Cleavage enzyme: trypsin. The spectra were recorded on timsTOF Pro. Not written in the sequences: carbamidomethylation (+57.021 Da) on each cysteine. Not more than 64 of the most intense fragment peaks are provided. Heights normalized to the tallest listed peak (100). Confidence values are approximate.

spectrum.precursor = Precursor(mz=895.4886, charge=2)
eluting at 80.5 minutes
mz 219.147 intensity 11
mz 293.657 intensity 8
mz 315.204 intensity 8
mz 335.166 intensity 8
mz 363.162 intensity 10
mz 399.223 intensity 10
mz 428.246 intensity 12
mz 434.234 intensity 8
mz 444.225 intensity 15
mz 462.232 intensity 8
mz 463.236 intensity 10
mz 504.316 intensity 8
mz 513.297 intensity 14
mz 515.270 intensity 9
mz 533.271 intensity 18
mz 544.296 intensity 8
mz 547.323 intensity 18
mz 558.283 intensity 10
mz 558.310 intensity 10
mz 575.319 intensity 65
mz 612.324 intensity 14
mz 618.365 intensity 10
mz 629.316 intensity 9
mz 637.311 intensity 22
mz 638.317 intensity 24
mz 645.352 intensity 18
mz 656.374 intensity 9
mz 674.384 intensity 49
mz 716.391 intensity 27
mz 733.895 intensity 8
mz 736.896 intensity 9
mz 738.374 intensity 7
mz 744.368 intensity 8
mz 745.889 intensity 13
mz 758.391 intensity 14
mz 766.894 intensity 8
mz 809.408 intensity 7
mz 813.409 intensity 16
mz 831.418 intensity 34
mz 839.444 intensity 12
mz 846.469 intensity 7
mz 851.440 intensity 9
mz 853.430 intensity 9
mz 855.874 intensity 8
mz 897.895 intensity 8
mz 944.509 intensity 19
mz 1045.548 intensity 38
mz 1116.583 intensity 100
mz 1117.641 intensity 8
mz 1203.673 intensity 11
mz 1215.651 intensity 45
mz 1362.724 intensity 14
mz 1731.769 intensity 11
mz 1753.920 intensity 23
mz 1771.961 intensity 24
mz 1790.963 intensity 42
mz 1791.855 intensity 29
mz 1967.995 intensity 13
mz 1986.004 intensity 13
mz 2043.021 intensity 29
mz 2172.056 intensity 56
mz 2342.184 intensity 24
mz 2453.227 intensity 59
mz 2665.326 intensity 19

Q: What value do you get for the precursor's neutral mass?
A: The value is 1788.963 Da, the product of (m/z − 1.00728) and 2.

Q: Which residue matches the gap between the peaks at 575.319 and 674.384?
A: Here the gap is 99.065, a match for valine (V) with its residue mass of 99.068.

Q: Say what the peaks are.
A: 1116.583 -> y11, 575.319 -> b5, 674.384 -> b6, 1215.651 -> y12, 1045.548 -> y10, 831.418 -> y8, 716.391 -> y7, 944.509 -> y9, 547.323 -> a5, 645.352 -> y6, 813.409 -> y8-H2O, 1362.724 -> y13, 513.297 -> y5-H2O, 745.889 -> y14++, 428.246 -> b4, 363.162 -> int SQF, 656.374 -> b6-H2O, 462.232 -> int SQFV, 846.469 -> b8

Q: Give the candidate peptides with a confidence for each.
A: VLSQFVATLDANGLDVK
Match probability: 99%
Lower-ranked matches: none close

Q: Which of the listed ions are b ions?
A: b4, b5, b6 and b8.

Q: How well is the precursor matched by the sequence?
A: m/z (calc) = 895.4884; error = +0.3 ppm.

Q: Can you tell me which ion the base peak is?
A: The ion y11 accounts for m/z 1116.583: the last 11 residues (ATLDANGLDVK), charge 1+.